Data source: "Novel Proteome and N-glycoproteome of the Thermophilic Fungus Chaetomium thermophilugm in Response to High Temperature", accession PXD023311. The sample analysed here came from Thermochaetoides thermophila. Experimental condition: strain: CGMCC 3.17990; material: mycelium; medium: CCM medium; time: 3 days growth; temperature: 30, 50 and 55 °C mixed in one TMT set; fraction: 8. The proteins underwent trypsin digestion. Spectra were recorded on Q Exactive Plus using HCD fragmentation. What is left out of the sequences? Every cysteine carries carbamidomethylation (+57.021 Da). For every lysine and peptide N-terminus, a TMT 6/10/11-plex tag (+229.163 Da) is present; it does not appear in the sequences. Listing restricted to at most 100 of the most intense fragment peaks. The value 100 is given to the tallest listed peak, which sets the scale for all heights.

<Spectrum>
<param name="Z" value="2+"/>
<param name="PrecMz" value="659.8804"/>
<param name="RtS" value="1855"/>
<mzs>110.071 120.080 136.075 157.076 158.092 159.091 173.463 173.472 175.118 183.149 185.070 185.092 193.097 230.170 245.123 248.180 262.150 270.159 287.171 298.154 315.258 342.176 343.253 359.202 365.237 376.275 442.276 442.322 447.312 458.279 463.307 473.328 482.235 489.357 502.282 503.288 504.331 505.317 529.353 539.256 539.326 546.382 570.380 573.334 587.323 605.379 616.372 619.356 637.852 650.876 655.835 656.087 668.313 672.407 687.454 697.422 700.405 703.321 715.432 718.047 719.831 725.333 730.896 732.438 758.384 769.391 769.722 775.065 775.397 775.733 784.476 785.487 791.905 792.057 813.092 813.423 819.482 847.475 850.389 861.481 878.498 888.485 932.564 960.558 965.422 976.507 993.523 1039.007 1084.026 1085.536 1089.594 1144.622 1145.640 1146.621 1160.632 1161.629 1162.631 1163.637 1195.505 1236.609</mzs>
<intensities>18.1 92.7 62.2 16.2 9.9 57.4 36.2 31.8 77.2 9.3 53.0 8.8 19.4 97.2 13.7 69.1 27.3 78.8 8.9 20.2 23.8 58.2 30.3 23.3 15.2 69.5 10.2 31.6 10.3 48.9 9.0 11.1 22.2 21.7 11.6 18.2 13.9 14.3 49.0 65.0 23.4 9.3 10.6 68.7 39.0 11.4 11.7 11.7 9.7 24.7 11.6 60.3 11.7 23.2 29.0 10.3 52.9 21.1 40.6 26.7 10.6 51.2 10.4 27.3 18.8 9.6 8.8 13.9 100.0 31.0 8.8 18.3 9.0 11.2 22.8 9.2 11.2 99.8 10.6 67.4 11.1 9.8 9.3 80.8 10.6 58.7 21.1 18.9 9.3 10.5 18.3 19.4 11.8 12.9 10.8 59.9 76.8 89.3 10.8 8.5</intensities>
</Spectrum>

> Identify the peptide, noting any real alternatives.
IDELFLPSR, probability 99%

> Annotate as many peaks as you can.
b5 847.475
cleaved tag 230.170
immonium F 120.080
b6 960.558
y1 175.118
y7 861.481
y8 976.507
y3-NH3 342.176
b4 700.405
b2 458.279
b3 587.323
b1 343.253
y6 732.438
y2 262.150
p-H2O 2+ 650.876
a1 315.258
y3 359.202
a4 672.407
internal ELFL 503.288
y2-NH3 245.123
y5 619.356
a5 819.482
y1-NH3 158.092
a6 932.564

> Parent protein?
ZW10 C-terminal helical domain-containing protein (CTHT_0066190, G0SGF9, Chaetomium thermophilum), residues 764 to 772.

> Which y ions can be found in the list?
y1, y2, y3, y5, y6, y7 and y8.

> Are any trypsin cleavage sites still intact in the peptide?
The peptide contains none.